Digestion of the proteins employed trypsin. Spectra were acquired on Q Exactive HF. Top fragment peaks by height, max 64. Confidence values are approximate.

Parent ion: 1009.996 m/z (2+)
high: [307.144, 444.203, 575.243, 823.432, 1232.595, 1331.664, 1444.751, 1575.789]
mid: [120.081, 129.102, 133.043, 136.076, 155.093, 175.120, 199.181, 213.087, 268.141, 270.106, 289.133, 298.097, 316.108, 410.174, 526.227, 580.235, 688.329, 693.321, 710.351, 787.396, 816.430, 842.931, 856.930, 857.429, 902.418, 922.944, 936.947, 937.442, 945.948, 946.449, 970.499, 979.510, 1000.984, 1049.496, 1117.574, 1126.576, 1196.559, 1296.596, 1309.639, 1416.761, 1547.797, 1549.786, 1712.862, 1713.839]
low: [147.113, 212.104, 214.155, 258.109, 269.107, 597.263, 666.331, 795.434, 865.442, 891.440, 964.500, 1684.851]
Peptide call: [-17.0265]-QREEALILFDVFMHC[+57.0215]K, probability 85% / [-17.0265]-QREEALIFLDVFMHC[+57.0215]K, probability 15%
These differ by one swap of neighbours.
Molecular formula: C91H139N23O25S2
Theoretical neutral mass: 2017.9754 Da
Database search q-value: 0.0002
Order not fixed by the main ion series: Q1-R2, L8-F12
Peak annotations for the first candidate:
mz,ion
147.113,y1
307.144,y2
444.203,y3
575.243,y4
1196.559,y9
1309.639,y10
268.141,b2
526.227,b4
597.263,b5
710.351,b6
823.432,b7
1444.751,b12
1575.789,b13
1712.862,b14
856.930,b14++
936.947,b15++
129.102,y1-H2O
289.133,y2-H2O
580.235,b5-NH3
693.321,b6-NH3
795.434,a7
1416.761,a12
1547.797,a13
1684.851,a14
1000.984,precursor-H2O++
269.107,int. MH
298.097,int. HC[+57.0215]
120.081,F immonium
133.043,C(cam) immonium
857.429,b14++ M+1
937.442,b15++ M+1